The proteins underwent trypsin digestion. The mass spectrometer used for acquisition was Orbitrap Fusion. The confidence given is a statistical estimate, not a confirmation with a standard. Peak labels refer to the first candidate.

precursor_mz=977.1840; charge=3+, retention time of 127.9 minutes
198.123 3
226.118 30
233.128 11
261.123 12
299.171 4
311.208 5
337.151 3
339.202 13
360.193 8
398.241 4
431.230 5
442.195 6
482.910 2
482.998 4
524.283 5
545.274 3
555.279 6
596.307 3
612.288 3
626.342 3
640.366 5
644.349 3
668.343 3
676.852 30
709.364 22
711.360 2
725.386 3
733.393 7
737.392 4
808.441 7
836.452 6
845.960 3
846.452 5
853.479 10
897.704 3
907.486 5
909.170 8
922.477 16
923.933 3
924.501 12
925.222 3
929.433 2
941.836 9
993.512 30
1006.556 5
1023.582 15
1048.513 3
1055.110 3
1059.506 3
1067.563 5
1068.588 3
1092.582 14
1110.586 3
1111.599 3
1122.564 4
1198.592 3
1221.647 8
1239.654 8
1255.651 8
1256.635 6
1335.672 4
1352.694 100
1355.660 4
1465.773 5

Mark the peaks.
198.123  int(PQ-CO)
226.118  int(PQ)
233.128  int(PY-CO)
261.123  int(PY)
299.171  b(3)
339.202  int(PQI)
360.193  int(PYV)
398.241  b(4)
431.230  int(PYVA)
442.195  int(SEPQ)
524.283  y(4)
545.274  int(PYVAN)
640.366  b(6)
668.343  y(12)-NH3 2+
676.852  y(12) 2+
709.364  y(6)
733.393  y(13) 2+
737.392  b(7)-NH3
808.441  y(7)
836.452  b(8)-NH3
845.960  y(15) 2+
853.479  b(8)
907.486  b(9)-NH3
922.477  y(8)
924.501  b(9)
993.512  y(9)
1006.556  b(10)-NH3
1023.582  b(10)
1092.582  y(10)
1221.647  b(12)-H2O
1239.654  b(12)
1255.651  y(11)
1335.672  y(12)-NH3
1352.694  y(12)
1465.773  y(13)

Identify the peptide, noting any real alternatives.
LGQVLENVAVSEPQIPYVANVNASYVR
Reliability: 0.99

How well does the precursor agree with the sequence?
From the calculated m/z, 977.1855, an error of -1.5 ppm follows.

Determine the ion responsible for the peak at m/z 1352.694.
The ion at m/z 1352.694 is y(12), corresponding to the last 12 residues (PYVANVNASYVR), charge 1+.

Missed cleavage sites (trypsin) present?
None present.

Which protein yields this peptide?
Malonyl CoA-acyl carrier protein transacylase (fabD, C0CVZ3, [Clostridium] asparagiforme), residues 207 to 233.